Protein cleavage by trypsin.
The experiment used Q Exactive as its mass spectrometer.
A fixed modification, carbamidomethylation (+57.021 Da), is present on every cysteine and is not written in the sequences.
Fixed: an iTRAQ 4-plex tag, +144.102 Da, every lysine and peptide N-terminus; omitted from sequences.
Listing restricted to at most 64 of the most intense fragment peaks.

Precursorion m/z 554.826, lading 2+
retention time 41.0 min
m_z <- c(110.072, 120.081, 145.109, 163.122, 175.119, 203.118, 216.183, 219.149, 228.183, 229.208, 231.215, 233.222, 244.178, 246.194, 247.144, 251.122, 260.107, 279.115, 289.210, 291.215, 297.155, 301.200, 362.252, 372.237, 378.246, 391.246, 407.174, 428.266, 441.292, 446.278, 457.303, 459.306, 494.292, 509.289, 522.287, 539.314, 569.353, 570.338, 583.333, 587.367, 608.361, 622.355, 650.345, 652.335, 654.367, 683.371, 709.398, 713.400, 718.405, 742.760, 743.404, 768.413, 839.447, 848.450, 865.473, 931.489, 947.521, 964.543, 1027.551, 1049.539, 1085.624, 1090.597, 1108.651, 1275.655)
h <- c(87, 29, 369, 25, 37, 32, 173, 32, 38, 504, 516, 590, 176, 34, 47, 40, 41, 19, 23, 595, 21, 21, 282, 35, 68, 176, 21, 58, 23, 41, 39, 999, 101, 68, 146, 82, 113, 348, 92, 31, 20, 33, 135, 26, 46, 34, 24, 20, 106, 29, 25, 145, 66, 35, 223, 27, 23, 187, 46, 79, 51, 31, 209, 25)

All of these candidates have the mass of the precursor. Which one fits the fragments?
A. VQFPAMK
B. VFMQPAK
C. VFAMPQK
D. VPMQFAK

VFMQPAK, candidate B. Matching the b and y ions to the spectrum gives 4 for A, 10 for B, 5 for C and 5 for D.

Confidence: 99%
Fragment annotation:
120.081: imm F
145.109: whole tag
216.183: a1
244.178: b1
251.122: FM-CO internal
260.107: MQ internal
279.115: FM internal
291.215: y1
297.155: QPA internal
362.252: y2
391.246: b2
407.174: FMQ internal
441.292: y3-H2O
459.306: y3
494.292: a3
522.287: b3
569.353: y4-H2O
570.338: y4-NH3
587.367: y4
622.355: a4
650.345: b4
718.405: y5
848.450: y6-NH3
865.473: y6